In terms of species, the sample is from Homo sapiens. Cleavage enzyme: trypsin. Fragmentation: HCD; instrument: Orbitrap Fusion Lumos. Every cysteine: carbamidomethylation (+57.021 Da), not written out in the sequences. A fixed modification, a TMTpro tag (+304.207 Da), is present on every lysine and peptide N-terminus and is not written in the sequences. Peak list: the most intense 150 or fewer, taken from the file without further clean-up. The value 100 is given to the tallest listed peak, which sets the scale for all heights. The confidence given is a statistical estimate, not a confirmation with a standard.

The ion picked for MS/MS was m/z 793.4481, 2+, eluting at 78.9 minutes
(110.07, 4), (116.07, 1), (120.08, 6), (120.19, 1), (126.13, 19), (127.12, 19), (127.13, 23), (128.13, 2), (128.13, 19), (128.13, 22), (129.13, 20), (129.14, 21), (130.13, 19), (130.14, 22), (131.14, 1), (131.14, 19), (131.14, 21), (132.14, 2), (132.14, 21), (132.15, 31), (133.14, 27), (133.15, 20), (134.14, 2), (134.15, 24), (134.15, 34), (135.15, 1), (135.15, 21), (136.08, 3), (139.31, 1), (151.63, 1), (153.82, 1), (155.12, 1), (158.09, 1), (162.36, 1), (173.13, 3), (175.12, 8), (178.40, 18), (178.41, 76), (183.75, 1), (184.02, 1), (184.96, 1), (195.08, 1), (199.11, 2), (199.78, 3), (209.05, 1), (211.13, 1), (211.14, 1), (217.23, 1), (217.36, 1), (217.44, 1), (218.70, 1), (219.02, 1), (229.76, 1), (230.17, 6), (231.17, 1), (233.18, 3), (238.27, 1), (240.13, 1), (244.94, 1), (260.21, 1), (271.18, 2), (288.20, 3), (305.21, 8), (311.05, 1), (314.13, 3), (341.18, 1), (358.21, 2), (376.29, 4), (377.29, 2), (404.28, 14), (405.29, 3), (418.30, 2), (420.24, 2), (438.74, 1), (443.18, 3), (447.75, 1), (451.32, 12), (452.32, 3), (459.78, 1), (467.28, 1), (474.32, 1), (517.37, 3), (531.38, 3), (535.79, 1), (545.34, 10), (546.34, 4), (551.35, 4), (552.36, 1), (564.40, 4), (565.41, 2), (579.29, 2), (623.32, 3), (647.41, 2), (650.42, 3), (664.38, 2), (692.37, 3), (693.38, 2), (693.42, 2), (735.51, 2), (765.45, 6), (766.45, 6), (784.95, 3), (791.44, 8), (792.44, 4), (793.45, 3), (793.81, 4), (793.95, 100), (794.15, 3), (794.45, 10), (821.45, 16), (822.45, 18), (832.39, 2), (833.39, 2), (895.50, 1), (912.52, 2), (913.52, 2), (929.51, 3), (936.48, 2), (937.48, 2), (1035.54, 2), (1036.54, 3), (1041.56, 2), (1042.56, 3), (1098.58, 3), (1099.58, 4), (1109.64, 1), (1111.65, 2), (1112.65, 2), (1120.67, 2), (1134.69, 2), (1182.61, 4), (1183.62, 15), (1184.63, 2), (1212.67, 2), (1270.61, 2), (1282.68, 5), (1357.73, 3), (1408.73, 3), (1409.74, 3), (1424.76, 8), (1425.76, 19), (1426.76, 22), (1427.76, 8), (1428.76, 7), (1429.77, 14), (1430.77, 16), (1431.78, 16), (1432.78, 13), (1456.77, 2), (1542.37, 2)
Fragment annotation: 175.12 y1 +R, 288.20 y2 +L, 545.34 y5 +GIS, 821.45 y7 +FE, 936.48 y8 +D, 1035.54 y9 +V, 1182.61 y10 +F, 404.28 b1 +V, 551.35 b2 +F, 650.42 b3 +V, 765.45 b4 +D, 912.52 b5 +F, 1041.56 b6 +E, 1098.58 b7 +G, 158.09 y1-NH3, 271.18 y2-NH3, 358.21 y3-NH3, 376.29 a1, 793.45 precursor^2+, 120.08 immonium F, 305.21 whole tag, 126.13 reporter, 127.12 reporter, 127.13 reporter, 128.13 reporter, 128.13 reporter, 128.13 reporter, 129.13 reporter, 129.14 reporter, 130.13 reporter, 130.14 reporter, 131.14 reporter, 131.14 reporter, 131.14 reporter, 132.14 reporter, 132.14 reporter, 132.15 reporter, 133.14 reporter, 133.15 reporter, 134.14 reporter, 134.15 reporter, 134.15 reporter, 135.15 reporter, 135.15 reporter, 377.29 a1 M+1, 405.29 b1 M+1, 546.34 y5 M+1, 766.45 b4 M+1, 913.52 b5 M+1, 1099.58 b7 M+1
Matches: {"VFVDFEGISLR": "99%"}
Modifications: only the fixed ones
Precursor error: -1.3 ppm
Protein: Histone-lysine N-methyltransferase 2A (KMT2A, Q03164)